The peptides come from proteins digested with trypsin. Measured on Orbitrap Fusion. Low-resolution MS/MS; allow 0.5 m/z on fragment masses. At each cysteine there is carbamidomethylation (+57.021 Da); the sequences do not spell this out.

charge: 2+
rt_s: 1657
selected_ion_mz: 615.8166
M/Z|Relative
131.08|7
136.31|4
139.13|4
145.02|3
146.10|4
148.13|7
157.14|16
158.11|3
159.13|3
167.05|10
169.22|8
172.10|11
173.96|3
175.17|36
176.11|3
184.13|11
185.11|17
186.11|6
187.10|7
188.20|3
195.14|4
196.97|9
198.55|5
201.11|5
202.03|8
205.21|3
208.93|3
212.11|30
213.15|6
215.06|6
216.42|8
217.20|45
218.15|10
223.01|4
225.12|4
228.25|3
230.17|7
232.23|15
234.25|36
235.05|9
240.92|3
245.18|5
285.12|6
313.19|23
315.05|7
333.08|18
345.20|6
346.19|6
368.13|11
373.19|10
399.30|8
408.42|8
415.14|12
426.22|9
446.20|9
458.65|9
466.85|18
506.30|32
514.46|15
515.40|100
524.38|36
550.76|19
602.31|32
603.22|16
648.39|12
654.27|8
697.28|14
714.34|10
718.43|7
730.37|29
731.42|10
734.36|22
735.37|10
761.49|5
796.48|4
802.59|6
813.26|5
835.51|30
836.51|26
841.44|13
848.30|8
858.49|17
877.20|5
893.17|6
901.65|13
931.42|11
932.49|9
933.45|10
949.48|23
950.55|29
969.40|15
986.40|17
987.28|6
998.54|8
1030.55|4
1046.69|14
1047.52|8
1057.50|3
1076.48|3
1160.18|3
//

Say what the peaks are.
y1-H2O at 157.14, y1 at 175.17, y2-NH3 at 215.06, a2 at 217.20, y2 at 232.23, b2 at 245.18, b3 at 373.19, y6 at 602.31, y6 13C at 603.22, y7 at 730.37, y7 13C at 731.42, y8-NH3 at 841.44, y8 at 858.49, y9 at 986.40, y9 13C at 987.28

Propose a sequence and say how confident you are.
1) MIQQQGAEIGR (confident)